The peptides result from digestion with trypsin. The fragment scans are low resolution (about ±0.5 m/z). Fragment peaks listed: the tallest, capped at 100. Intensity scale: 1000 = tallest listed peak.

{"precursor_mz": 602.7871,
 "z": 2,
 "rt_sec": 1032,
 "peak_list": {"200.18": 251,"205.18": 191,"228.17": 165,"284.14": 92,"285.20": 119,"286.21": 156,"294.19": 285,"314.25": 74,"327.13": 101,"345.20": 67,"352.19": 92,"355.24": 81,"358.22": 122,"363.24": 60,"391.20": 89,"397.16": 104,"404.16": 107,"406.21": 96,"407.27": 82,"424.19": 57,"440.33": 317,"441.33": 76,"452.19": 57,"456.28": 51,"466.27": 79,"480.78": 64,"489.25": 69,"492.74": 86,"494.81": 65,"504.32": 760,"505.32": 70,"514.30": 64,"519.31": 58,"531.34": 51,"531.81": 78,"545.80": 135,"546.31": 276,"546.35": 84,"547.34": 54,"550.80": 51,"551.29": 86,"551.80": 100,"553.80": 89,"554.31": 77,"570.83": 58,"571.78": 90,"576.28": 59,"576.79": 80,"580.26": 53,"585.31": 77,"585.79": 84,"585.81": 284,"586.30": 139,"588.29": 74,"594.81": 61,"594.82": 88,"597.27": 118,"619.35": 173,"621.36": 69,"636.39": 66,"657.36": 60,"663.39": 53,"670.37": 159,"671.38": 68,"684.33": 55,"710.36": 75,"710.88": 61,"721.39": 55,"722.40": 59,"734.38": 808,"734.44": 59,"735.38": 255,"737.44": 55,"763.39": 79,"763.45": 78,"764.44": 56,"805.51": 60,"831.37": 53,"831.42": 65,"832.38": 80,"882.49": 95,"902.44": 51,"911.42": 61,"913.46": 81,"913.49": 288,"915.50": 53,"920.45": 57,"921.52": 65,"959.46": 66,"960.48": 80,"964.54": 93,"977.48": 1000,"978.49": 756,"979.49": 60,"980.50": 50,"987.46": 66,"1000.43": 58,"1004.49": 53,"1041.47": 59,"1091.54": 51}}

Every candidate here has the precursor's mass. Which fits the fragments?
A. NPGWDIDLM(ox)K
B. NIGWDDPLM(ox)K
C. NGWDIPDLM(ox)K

NIGWDDPLM(ox)K, option B.

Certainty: high, 99%
Peak assignments: {"a2": 200.18, "b2": 228.17, "b3": 285.20, "y2": 294.19, "y3": 407.27, "y4": 504.32, "y4 isotope": 505.32, "y9++": 545.80, "b5": 586.30, "y5": 619.35, "b6-NH3": 684.33, "y6": 734.38, "y7-H2O": 902.44, "b8": 911.42, "y7": 920.45, "y8-H2O": 959.46, "y8-NH3": 960.48, "y8": 977.48, "y8 isotope": 978.49, "b9-NH3": 1041.47}